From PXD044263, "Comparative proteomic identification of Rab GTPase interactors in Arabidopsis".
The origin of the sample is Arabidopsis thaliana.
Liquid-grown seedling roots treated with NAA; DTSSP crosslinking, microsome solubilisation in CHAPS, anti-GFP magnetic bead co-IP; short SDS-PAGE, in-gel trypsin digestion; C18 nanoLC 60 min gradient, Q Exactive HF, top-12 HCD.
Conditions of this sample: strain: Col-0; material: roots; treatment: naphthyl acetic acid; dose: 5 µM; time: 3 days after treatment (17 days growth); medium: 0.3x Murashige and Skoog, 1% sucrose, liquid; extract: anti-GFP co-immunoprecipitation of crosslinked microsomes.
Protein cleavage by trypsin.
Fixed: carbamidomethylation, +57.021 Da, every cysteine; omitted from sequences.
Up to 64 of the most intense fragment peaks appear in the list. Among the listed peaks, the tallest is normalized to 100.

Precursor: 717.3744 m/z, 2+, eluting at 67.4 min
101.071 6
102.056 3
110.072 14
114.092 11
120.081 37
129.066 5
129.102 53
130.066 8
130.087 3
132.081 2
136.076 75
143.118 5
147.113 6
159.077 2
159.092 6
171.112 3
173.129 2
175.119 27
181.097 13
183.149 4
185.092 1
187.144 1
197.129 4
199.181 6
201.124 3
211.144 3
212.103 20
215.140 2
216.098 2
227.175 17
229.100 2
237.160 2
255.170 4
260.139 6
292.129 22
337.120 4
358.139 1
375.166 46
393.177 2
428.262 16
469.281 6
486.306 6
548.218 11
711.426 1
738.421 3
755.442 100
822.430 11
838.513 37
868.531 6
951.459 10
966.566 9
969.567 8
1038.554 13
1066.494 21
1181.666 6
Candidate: [Acetyl]-MYQTIPTAPTIR (almost certain, 98%)
PTMs: acetylation on the N-terminus
Monoisotopic mass: 1432.7384 Da
Mass error: -2.9 ppm
Matched intensity: 43%
Bond coverage: 6 of 11
Precursor neutral mass: 1432.734 Da
Peak identities: {"101.071": "Q immonium", "136.076": "Y immonium", "175.119": "y1", "337.120": "b2", "375.166": "internal-YQT-H2O", "393.177": "internal-YQT", "469.281": "y4-NH3", "486.306": "y4", "548.218": "b4-H2O", "738.421": "y7-NH3", "755.442": "y7", "868.531": "y8", "969.567": "y9"}